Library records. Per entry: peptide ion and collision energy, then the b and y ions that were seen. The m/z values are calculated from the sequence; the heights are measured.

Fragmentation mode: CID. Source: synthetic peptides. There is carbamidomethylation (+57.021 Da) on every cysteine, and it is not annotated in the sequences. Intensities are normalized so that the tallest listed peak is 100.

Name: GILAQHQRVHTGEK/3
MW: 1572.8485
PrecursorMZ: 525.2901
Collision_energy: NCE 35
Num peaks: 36
147.113 1 y1
167.092 1 y3++
171.113 3 b2
217.616 1 y4++
276.155 1 y2
284.197 5 b3
286.145 1 y5++
310.679 1 b6++
333.177 1 y3
335.680 1 y6++
355.234 1 b4
374.709 1 b7++
413.730 1 y7++
434.225 2 y4
452.759 2 b8++
483.293 1 b5
502.293 2 b9++
571.283 4 y5
610.318 10 y10++
620.352 3 b6
621.347 2 b11++
645.837 35 y11++
649.857 1 b12++
670.352 1 y6
702.379 100 y12++
714.379 18 b13++
748.410 1 b7
758.921 1 y13++
826.453 1 y7
904.511 1 b8
954.512 1 y8
1003.580 1 b9
1091.570 1 y9
1140.638 1 b10
1219.629 1 y10
1298.708 1 b12

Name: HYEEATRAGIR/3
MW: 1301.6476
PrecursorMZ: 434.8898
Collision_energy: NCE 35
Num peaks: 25
173.116 1 y3++
175.119 4 y1
208.634 1 y4++
280.111 1 b4++
286.685 1 y5++
288.203 1 y2
301.130 15 b2
315.630 1 b5++
337.209 1 y6++
345.224 2 y3
372.727 14 y7++
416.262 5 y4
444.204 1 b7++
479.723 1 b8++
501.770 34 y9++
508.233 3 b9++
559.215 5 b4
564.775 5 b10++
572.363 1 y5
583.302 100 y10++
630.252 1 b5
731.299 1 b6
744.448 1 y7
887.401 1 b7
1015.459 1 b9

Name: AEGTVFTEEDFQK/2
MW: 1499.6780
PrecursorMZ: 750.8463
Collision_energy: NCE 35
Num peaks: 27
258.108 4 b3
275.171 1 y2
359.156 5 b4
398.180 1 y6++
422.240 8 y3
448.703 1 y7++
458.225 10 b5
522.238 1 y8++
537.267 11 y4
571.772 1 y9++
605.293 5 b6
622.296 1 y10++
650.806 10 y11++
666.309 14 y5
706.341 4 b7
715.328 3 y12++
795.352 20 y6
835.383 3 b8
896.400 48 y7
964.426 3 b9
1043.468 100 y8
1079.453 5 b10
1142.536 21 y9
1226.521 2 b11
1243.584 2 y10
1300.606 10 y11
1354.580 4 b12

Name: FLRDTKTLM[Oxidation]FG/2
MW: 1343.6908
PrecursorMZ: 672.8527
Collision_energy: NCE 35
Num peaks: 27
223.108 9 y2
261.160 21 b2
317.171 2 b5++
370.143 44 y3
381.219 8 b6++
407.212 1 y7++
417.261 28 b3
431.743 7 b7++
464.726 8 y8++
483.227 22 y4
488.285 32 b8++
532.288 87 b4
542.776 17 y9++
561.802 75 b9++
584.275 15 y5
599.318 19 y10++
633.336 46 b5
635.337 100 b10++
712.370 9 y6
761.430 80 b6
813.417 47 y7
862.478 26 b7
928.444 10 y8
975.562 87 b8
1084.546 7 y9
1122.598 7 b9
1197.630 1 y10

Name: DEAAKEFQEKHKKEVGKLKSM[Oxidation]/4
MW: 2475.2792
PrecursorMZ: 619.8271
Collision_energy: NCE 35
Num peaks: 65
191.094 1 y3++
208.125 1 y5+++
227.132 1 y6+++
245.077 29 b2
253.085 7 y2
258.127 2 b5++
260.155 1 y7+++
303.169 2 y8+++
311.683 3 y5++
316.114 16 b3
322.648 1 b6++
381.180 8 y3
387.151 8 b4
388.565 2 y10+++
396.182 1 b7++
438.542 1 b11+++
454.250 6 y8++
481.241 2 b12+++
494.264 22 y4
515.246 5 b5
518.297 19 y9++
582.344 26 y10++
588.780 6 b10++
599.976 33 b15+++
611.673 4 y15+++
618.983 1 b16+++
622.359 5 y5
644.289 12 b6
650.874 30 y11++
654.687 39 y16+++
657.310 3 b11++
679.381 30 y6
699.376 4 b18+++
714.921 19 y12++
721.065 100 y18+++
721.357 100 b12++
778.449 16 y7
779.443 20 y13++
785.405 13 b13++
787.758 4 y20+++
791.357 14 b7
843.472 7 y14++
849.926 23 b14++
899.460 8 b15++
907.492 11 y8
917.006 5 y15++
919.416 6 b8
927.971 4 b16++
981.527 10 y16++
992.018 2 b17++
1035.587 7 y9
1045.575 1 y17++
1048.458 11 b9
1048.560 11 b18++
1112.608 1 b19++
1116.612 1 y19++
1156.124 1 b20++
1163.682 1 y10
1176.553 7 b10
1181.133 1 y20++
1300.741 1 y11
1313.612 1 b11
1428.836 1 y12
1441.707 1 b12
1797.913 1 b15

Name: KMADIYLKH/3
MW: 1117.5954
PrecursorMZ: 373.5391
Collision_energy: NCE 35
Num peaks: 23
156.077 20 y1
166.094 1 b3++
199.132 2 y3++
260.143 1 b2
280.663 11 y4++
284.172 6 y2
331.180 1 b3
337.205 100 y5++
361.681 4 b6++
394.719 2 y6++
397.256 21 y3
418.223 1 b7++
430.237 17 y7++
446.207 30 b4
482.270 6 b8++
495.758 42 y8++
559.291 8 b5
560.319 14 y4
673.403 1 y5
722.354 1 b6
788.430 1 y6
835.438 1 b7
859.467 1 y7

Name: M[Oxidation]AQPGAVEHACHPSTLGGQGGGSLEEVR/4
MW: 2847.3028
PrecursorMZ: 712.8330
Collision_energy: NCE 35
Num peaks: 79
202.119 1 y3++
219.080 4 b2
274.187 6 y2
323.182 2 y5++
347.138 19 b3
366.698 2 y6++
395.209 3 y7++
403.230 10 y3
423.719 3 y8++
435.854 1 b12+++
444.191 1 b4
452.230 7 y9++
468.205 1 b13+++
469.213 1 b9++
497.215 2 b14+++
501.213 2 b5
504.732 1 b10++
516.259 4 y10++
530.898 4 b15+++
532.273 35 y4
544.770 3 y11++
568.592 5 b16+++
572.250 2 b6
573.281 5 y12++
587.600 4 b17+++
606.607 7 b18+++
614.292 2 y18+++
629.823 4 y13++
645.357 22 y5
649.293 62 b19+++
653.277 11 b12++
668.300 42 b20+++
671.318 3 b7
687.307 43 b21+++
701.803 1 b13++
706.314 2 b22+++
723.863 2 y15++
726.671 1 y21+++
732.389 12 y6
735.325 20 b23+++
745.319 4 b14++
772.389 5 y16++
773.020 9 b24+++
783.373 2 y23+++
789.410 21 y7
800.361 17 b8
802.380 1 y24+++
816.034 15 b25+++
834.731 100 y25+++
840.919 1 y17++
846.432 20 y8
852.385 10 b16++
859.048 12 b26+++
877.417 23 y26+++
880.896 8 b17++
901.096 6 y27+++
903.453 38 y9
909.406 16 b18++
920.934 5 y18++
937.420 1 b9
956.453 2 y19++
973.436 41 b19++
1001.947 14 b20++
1008.457 1 b10
1024.982 2 y20++
1030.457 9 b21++
1031.512 4 y10
1058.968 3 b22++
1088.533 1 y11
1089.503 1 y21++
1102.484 11 b23++
1145.555 2 y12
1168.487 1 b11
1174.556 1 y23++
1223.547 1 b25++
1258.639 1 y13
1288.069 1 b26++
1315.622 1 y26++
1359.686 1 y14

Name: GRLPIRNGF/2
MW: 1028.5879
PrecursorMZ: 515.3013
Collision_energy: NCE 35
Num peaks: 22
166.086 11 y1
214.130 29 b2
223.108 10 y2
247.130 1 y4++
269.179 1 b5++
327.214 17 b3
337.151 7 y3
347.230 33 b6++
352.198 16 y6++
404.251 16 b7++
408.740 10 y7++
424.267 100 b4
432.762 30 b8++
486.791 6 y8++
493.252 41 y4
537.351 53 b5
606.336 28 y5
693.452 4 b6
703.389 90 y6
816.473 51 y7
864.516 4 b8
972.574 1 y8

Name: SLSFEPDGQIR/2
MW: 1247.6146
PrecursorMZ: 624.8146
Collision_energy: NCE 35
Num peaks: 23
175.119 1 y1
201.123 3 b2
288.155 5 b3
288.203 5 y2
343.185 1 y6++
407.706 2 y7++
416.262 1 y3
435.224 2 b4
473.283 3 y4
481.241 2 y8++
524.757 22 y9++
564.266 27 b5
581.299 1 y10++
588.310 2 y5
661.319 1 b6
685.363 100 y6
776.346 1 b7
814.405 21 y7
833.368 1 b8
961.426 13 b9
961.474 13 y8
1048.506 17 y9
1074.510 2 b10

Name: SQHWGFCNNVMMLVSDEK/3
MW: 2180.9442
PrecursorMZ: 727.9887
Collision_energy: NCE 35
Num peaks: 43
216.098 1 b2
239.611 1 y4++
270.122 1 b4++
276.155 5 y2
289.145 3 y5++
353.157 2 b3
372.167 3 b6++
391.182 8 y3
411.207 2 y7++
452.182 1 b7++
476.728 6 y8++
478.214 28 y4
509.203 3 b8++
526.262 3 y9++
539.236 4 b4
566.225 15 b9++
577.283 26 y5
583.283 2 y10++
596.258 3 b5
615.759 89 b10++
640.305 3 y11++
681.279 19 b11++
690.367 27 y6
743.326 5 b6
746.800 9 b12++
803.342 22 b13++
821.407 41 y7
822.365 18 y14++
852.876 21 b14++
896.392 11 b15++
903.357 5 b7
915.405 4 y15++
952.448 100 y8
1017.400 4 b8
1018.427 4 b17++
1047.963 1 y17++
1051.516 10 y9
1131.443 2 b9
1165.559 2 y10
1230.511 4 b10
1279.602 1 y11
1361.551 1 b11
1492.592 1 b12

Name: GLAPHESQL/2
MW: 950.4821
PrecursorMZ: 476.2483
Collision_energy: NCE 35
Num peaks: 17
171.113 37 b2
242.150 36 b3
260.160 3 y2
307.151 1 y5++
339.203 1 b4
347.193 5 y3
355.677 6 y6++
391.196 93 y7++
410.701 100 b8++
476.235 1 y4
476.262 1 b5
605.304 5 b6
613.294 2 y5
692.336 11 b7
710.347 89 y6
781.384 81 y7
820.395 61 b8

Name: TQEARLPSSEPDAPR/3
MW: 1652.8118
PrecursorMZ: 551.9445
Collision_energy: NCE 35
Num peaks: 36
172.108 1 y3++
175.119 2 y1
230.114 16 b2
272.172 2 y2
278.148 16 y5++
342.669 2 y6++
343.209 19 y3
350.193 2 b6++
359.156 5 b3
386.185 1 y7++
398.719 2 b7++
429.701 1 y8++
430.193 2 b4
442.235 2 b8++
458.236 4 y4
478.228 8 y9++
485.751 7 b9++
534.770 3 y10++
555.289 1 y5
586.294 2 b5
598.799 1 b11++
612.820 5 y11++
648.339 12 y12++
656.312 3 b12++
684.331 2 y6
691.831 1 b13++
699.378 7 b6
712.860 100 y13++
771.363 2 y7
776.889 2 y14++
796.431 1 b7
858.395 2 y8
883.463 1 b8
955.448 2 y9
970.495 1 b9
1099.538 5 b10

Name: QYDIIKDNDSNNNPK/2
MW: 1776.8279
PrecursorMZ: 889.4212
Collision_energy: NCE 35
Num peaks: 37
244.166 1 y2
292.129 2 b2
358.208 7 y3
394.680 1 y7++
407.156 10 b3
472.251 8 y4
509.215 1 y9++
520.240 15 b4
553.262 1 b9++
573.263 14 y10++
586.294 7 y5
629.805 24 y11++
633.324 14 b5
653.799 2 b11++
673.326 98 y6
686.347 34 y12++
743.860 29 y13++
761.419 6 b6
767.842 2 b13++
788.353 20 y7
816.368 10 b14++
825.392 33 y14++
876.446 12 b7
902.396 46 y8
990.489 3 b8
1017.423 100 y9
1105.516 28 b9
1145.518 99 y10
1192.548 2 b10
1258.602 41 y11
1306.591 5 b11
1371.686 13 y12
1420.634 2 b12
1486.713 6 y13
1534.677 8 b13
1631.730 3 b14
1649.777 1 y14